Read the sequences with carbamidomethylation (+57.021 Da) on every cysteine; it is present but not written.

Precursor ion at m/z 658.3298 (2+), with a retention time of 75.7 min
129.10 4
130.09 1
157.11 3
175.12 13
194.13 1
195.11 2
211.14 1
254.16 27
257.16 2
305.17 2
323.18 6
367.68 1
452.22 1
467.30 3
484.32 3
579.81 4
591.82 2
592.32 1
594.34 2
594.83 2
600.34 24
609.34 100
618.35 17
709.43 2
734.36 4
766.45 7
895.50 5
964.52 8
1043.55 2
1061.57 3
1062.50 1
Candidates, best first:
* RPS[+79.9663]EGPQPLVR, 99%
Modified residues: phosphorylation on S3
Error: +0.4 ppm
Matched intensity: 74%
Bonds covered: 6 of 10
From protein: Calmodulin-regulated spectrin-associated protein 1 (CAMSAP1, Q5T5Y3)
Residues: 627-637
Ion assignments:
y1-H2O+ 157.11
y1+ 175.12
internal PL 211.14
b2+ 254.16
y2-NH3+ 257.16
b3-H3PO4+ 323.18
b7-H3PO4++ 367.68
b4-H3PO4+ 452.22
y4-NH3+ 467.30
y4+ 484.32
precursor-H3PO4++ 609.34
y6+ 709.43
b7-H3PO4+ 734.36
y7+ 766.45
y8+ 895.50
y9-H3PO4+ 964.52
y10-H3PO4+ 1061.57
y9+ 1062.50

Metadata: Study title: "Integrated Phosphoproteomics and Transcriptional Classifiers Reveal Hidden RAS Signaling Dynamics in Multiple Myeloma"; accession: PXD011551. Sample organism: Homo sapiens. The sample: health: multiple myeloma; strain: AMO-1; extract: phosphopeptide enrichment (Fe3+-IMAC). Cleaved with trypsin. Mass spectrometer Q Exactive Plus, fragmentation HCD.